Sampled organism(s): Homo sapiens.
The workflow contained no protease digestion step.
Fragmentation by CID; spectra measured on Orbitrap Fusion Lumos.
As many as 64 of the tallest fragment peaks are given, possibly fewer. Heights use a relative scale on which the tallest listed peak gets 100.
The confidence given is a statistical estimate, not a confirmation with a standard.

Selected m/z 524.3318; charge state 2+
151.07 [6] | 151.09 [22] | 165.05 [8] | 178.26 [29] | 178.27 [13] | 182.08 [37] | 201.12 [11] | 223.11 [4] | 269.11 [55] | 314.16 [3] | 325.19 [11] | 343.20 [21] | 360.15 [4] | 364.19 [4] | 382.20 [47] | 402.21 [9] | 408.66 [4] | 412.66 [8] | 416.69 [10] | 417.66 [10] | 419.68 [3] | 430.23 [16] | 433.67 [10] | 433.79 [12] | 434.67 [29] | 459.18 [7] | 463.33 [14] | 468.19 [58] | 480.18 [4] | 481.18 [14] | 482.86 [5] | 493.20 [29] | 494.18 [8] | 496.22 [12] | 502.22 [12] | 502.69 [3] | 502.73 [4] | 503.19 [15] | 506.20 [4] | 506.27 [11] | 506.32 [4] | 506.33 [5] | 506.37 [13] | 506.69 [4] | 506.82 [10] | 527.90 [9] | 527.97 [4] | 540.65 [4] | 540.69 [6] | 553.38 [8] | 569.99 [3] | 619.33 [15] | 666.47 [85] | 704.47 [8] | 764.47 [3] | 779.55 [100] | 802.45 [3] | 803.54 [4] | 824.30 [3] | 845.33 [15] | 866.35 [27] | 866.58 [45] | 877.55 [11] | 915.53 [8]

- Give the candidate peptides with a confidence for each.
  VALRLLLSY
How sure: confident, 99%

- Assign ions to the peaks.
  779.55 b7, 666.47 b6, 269.11 y2, 382.20 y3, 866.58 b8, 182.08 y1, 433.79 b8(2+), 201.12 internal-LS, 877.55 y7, 553.38 b5, 364.19 y3-18, 764.47 y6
Apparently also in the isolation window: NEVFLAKLI, charge 2, m/z 523.82; its peaks: 704.47 y6, 802.45 b7, 803.54 y7, 915.53 b8